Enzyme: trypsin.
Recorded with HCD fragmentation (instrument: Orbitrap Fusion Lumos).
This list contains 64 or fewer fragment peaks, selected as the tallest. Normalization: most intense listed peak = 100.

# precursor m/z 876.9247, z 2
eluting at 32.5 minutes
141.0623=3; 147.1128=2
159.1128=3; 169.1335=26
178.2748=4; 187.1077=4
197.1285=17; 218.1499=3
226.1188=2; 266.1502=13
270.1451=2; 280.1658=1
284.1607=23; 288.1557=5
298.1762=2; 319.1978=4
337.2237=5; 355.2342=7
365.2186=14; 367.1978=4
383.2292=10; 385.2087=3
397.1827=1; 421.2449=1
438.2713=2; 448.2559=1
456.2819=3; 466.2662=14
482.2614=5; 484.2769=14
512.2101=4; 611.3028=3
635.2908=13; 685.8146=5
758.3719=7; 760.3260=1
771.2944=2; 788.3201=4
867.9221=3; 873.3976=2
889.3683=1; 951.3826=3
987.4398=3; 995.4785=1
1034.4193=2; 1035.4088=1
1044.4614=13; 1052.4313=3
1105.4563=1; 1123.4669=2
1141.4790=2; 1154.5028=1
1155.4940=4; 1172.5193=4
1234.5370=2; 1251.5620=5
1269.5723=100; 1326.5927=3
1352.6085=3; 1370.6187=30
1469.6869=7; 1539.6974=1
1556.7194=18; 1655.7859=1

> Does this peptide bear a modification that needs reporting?
Nope.

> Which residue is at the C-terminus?
K, lysine.

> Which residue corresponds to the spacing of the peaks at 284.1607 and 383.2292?
The difference is 99.0685, which corresponds to valine (V), residue mass 99.0684.

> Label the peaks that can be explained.
147.1128 [y1+]; 218.1499 [y2+]; 319.1978 [y3+]; 482.2614 [y4+]; 611.3028 [y5+]; 758.3719 [y6+]; 873.3976 [y7+]; 987.4398 [y8+]; 1044.4614 [y9+]; 1172.5193 [y10+]; 1269.5723 [y11+]; 635.2908 [y11++]; 1370.6187 [y12+]; 685.8146 [y12++]; 1469.6869 [y13+]; 1556.7194 [y14+]; 1655.7859 [y15+]; 197.1285 [b2+]; 284.1607 [b3+]; 383.2292 [b4+]; 484.2769 [b5+]; 995.4785 [b10+]; 1154.5028 [y10-H2O+]; 1155.4940 [y10-NH3+]; 1251.5620 [y11-H2O+]; 1352.6085 [y12-H2O+]; 1539.6974 [y14-NH3+]; 266.1502 [b3-H2O+]; 365.2186 [b4-H2O+]; 466.2662 [b5-H2O+]; 169.1335 [a2+]; 355.2342 [a4+]; 456.2819 [a5+]; 867.9221 [prec-H2O++]; 159.1128 [internal VS-CO]; 187.1077 [internal VS]; 226.1188 [internal PQ]; 270.1451 [internal SVT-H2O]; 280.1658 [internal VTP-H2O]; 288.1557 [internal SVT]; 298.1762 [internal VTP]; 385.2087 [internal SVTP]; 397.1827 [internal PQGN]; 512.2101 [internal PQGND]

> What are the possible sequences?
PVSVTPQGNDFEYTAK (0.99)

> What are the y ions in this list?
y1, y2, y3, y4, y5, y6, y7, y8, y9, y10, y11, y12, y13, y14 and y15.

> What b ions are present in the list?
b2, b3, b4, b5 and b10.

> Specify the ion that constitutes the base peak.
Assignment for m/z 1269.5723: y11+, i.e. the last 11 residues (PQGNDFEYTAK), charge 1+.